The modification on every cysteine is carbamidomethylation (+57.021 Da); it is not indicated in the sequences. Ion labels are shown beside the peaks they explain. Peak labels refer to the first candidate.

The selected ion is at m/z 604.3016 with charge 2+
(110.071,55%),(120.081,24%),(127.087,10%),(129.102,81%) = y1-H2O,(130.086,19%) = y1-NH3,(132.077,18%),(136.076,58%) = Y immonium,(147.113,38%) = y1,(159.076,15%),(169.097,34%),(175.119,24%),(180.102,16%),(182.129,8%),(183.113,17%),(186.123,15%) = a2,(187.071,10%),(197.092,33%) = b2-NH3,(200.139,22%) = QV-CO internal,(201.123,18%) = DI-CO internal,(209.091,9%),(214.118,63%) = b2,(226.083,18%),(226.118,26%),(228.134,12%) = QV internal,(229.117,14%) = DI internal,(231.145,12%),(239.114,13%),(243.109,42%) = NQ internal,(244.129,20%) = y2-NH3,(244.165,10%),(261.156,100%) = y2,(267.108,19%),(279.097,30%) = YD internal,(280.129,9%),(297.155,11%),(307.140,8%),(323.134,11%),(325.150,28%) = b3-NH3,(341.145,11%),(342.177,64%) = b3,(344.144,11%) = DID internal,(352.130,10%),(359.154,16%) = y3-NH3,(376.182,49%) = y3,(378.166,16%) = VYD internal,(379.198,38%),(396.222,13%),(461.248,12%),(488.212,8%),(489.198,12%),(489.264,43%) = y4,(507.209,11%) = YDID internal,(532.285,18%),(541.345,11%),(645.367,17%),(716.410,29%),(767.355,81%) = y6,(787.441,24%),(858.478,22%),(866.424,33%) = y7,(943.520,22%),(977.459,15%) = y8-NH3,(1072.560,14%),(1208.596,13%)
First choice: VNQVYDIDNK
How sure: 99%
Modified residues: none
Calculated mass: 1206.5881 Da
Error: +0.5 ppm
Precursor neutral mass: 1206.589 Da

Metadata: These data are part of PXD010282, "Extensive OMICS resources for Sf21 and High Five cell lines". The study covers Spodoptera frugiperda and Trichoplusia ni. Recorded for this sample: strain: Sf21; material: cells; extract: tryptic peptides, high pH reversed-phase prefractionated; method: MaxQuant Andromeda peak list, HCD FTMS. Enzyme: trypsin. Processing: isotope clusters collapsed and converted to charge 1; other peaks left as measured.